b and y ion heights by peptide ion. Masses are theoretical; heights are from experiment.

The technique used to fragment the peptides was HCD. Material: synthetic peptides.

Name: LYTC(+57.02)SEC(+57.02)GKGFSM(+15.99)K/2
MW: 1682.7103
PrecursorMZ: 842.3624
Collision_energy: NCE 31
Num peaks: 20
147.113 9 y1
277.155 62 b2
294.148 13 y2
378.202 23 b3
381.180 22 y3
528.249 7 y4
538.233 5 b4
585.270 30 y5
653.765 35 y11(2+)
704.289 100 y12(2+)
713.365 7 y6
754.308 19 b6
770.387 22 y7
785.820 34 y13(2+)
930.417 29 y8
1059.460 21 y9
1099.455 5 b9
1146.492 47 y10
1306.522 28 y11
1407.570 38 y12

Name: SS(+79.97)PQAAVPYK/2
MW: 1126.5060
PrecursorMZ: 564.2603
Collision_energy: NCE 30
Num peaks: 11
147.113 17 y1
255.038 7 b2
310.176 11 y2
407.229 100 y3
437.245 49 y8(2+)
480.149 1 b4
577.334 20 y5
622.223 1 b6
648.372 42 y6
776.430 30 y7
873.483 9 y8

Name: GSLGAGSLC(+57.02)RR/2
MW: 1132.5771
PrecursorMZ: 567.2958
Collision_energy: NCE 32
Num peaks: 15
145.061 10 b2
175.119 100 y1
258.145 26 b3
315.166 28 b4
374.698 10 y6(2+)
386.203 7 b5
410.216 11 y7(2+)
438.727 38 y8(2+)
491.251 7 y3
495.269 56 y9(2+)
538.785 21 y10(2+)
748.388 23 y6
819.425 8 y7
876.447 25 y8
959.473 39 b10

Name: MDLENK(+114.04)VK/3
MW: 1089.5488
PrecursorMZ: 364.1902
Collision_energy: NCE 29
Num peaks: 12
147.113 100 y1
244.663 2 y3(2+)
246.181 87 y2
247.075 86 b2
360.159 29 b3
422.748 2 y6(2+)
480.261 2 y7(2+)
488.319 48 y3
489.201 7 b4
602.362 54 y4
603.244 4 b5
731.405 65 y5

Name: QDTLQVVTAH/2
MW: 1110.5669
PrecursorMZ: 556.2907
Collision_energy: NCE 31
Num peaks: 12
156.077 100 y1
227.114 31 y2
244.093 28 b2
328.162 56 y3
345.140 21 b3
427.230 49 y4
458.225 5 b4
526.298 58 y5
654.357 42 y6
767.441 19 y7
868.489 21 y8
983.516 7 y9

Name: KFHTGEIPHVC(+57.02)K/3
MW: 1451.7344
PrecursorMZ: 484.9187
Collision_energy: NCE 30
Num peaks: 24
147.113 30 y1
272.139 12 y4(2+)
307.143 33 y2
320.665 88 y5(2+)
350.674 18 b6(2+)
377.207 12 y6(2+)
406.212 39 y3
407.216 18 b7(2+)
413.230 9 b3
455.743 6 b8(2+)
470.239 6 y8(2+)
520.763 9 y9(2+)
524.272 9 b9(2+)
543.271 36 y4
571.299 6 b5
589.293 30 y10(2+)
640.324 100 y5
653.822 9 b11(2+)
662.827 18 y11(2+)
700.341 39 b6
753.408 6 y6
813.425 21 b7
939.472 12 y8
1040.519 12 y9

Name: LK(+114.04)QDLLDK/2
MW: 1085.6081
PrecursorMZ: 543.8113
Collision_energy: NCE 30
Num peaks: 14
147.113 44 y1
262.140 71 y2
356.229 22 b2
375.224 27 y3
484.288 12 b3
487.269 51 y7(2+)
488.308 24 y4
599.315 17 b4
603.335 28 y5
712.399 29 b5
731.393 100 y6
825.483 20 b6
940.510 10 b7
973.531 31 y7

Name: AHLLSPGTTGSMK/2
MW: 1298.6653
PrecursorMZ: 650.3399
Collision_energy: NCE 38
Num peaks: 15
147.113 13 y1
209.103 100 b2
278.153 4 y2
322.187 50 b3
365.185 4 y3
422.207 10 y4
435.271 3 b4
522.303 3 b5
523.254 10 y5
624.302 5 y6
681.324 6 y7
778.376 43 y8
865.408 17 y9
978.492 9 y10
1091.577 9 y11

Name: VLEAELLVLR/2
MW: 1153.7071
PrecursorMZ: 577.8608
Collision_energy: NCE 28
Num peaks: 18
175.119 6 y1
213.160 62 b2
288.203 13 y2
342.202 17 b3
387.271 21 y3
413.239 7 b4
471.785 2 y8(2+)
500.355 27 y4
528.327 7 y9(2+)
542.282 6 b5
613.440 27 y5
655.366 6 b6
742.482 27 y6
768.450 3 b7
813.519 52 y7
867.519 1 b8
942.562 100 y8
1055.646 8 y9